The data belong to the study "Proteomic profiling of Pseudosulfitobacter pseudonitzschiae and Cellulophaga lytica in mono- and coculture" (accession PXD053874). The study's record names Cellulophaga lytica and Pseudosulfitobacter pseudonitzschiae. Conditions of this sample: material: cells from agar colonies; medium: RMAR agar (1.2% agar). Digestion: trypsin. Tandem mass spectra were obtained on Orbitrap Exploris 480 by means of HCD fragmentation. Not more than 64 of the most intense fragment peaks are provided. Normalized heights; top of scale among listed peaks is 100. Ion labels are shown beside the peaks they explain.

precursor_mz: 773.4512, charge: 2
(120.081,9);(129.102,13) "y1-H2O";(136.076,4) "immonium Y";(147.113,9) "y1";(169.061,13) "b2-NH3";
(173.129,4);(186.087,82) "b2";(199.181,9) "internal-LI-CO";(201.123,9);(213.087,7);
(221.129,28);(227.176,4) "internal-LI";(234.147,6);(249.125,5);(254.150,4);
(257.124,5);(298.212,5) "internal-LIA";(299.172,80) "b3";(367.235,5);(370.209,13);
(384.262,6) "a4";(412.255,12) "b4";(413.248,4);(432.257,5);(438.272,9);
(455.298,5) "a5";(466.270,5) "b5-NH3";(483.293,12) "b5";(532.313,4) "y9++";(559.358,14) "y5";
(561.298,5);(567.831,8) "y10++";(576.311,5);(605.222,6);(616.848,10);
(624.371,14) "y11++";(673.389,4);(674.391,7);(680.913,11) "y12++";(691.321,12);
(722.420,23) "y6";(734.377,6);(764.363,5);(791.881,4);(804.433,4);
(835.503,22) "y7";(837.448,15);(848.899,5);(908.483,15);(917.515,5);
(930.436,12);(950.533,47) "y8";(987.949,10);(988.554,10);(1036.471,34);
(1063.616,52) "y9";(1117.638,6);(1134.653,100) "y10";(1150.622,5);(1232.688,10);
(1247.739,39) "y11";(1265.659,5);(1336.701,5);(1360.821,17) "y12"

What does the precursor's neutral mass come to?
1544.888 Da, calculated as (m/z − 1.00728) × 2.

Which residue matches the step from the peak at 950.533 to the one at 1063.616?
For a gap of 113.083, the match is leucine or isoleucine (L/I), with residue mass 113.084.

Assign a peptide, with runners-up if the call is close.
{"GQLIALDIYGNKLK": "90%"}
Probable co-eluting peptide: TFPDYNDMADNKAYLESVAR, 3+, precursor 774.02. Ions: 249.13 = b2; 432.26 = y4; 561.30 = y5; 837.45 = y7; 908.48 = y8; 1150.62 = y10